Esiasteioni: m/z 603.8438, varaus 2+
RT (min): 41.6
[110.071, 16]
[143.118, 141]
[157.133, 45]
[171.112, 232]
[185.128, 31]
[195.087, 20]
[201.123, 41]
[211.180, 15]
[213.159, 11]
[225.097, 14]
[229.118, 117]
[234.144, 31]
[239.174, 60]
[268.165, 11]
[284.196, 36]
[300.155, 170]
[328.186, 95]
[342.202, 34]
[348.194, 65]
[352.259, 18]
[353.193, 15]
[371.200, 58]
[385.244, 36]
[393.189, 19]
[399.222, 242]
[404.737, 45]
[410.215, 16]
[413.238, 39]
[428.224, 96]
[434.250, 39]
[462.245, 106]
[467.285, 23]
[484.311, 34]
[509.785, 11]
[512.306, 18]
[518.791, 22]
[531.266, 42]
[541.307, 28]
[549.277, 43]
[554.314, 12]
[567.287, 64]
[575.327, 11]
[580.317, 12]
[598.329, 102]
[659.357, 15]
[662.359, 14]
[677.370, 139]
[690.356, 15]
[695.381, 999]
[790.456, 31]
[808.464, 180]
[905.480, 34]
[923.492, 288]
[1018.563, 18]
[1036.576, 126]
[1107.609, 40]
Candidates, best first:
1) VAIDLPGLGHSK - 0.99
Chemical formula: C54H91N15O16
Calculated monoisotopic mass: 1205.6768 Da
Precursor error: -3.1 ppm
Share of listed intensity explained: 89%
Cleavages seen: 10 of 11
Taxon: Homo sapiens
Peak assignments: y2 = 234.144, y3 = 371.200, y4 = 428.224, y5 = 541.307, y6 = 598.329, y7 = 695.381, y7++ = 348.194, y8 = 808.464, y8++ = 404.737, y9 = 923.492, y9++ = 462.245, y10 = 1036.576, y10++ = 518.791, y11 = 1107.609, y11++ = 554.314, b2 = 171.112, b3 = 284.196, b4 = 399.222, b5 = 512.306, y3-H2O = 353.193, y4-H2O = 410.215, y6-H2O = 580.317, y7-H2O = 677.370, y8-H2O = 790.456, y9-H2O = 905.480, y10-H2O = 1018.563, y10-H2O++ = 509.785, a2 = 143.118, a5 = 484.311, int AI-CO = 157.133, int AI = 185.128, int GH = 195.087, int ID-CO = 201.123, int HS = 225.097, int ID = 229.118, int LPG = 268.165, int AID = 300.155, int IDL = 342.202, int AIDL = 413.238, int PGLGHS = 549.277, imm H = 110.071

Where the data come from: This one is from Homo sapiens. For these spectra the fragmentation method was HCD.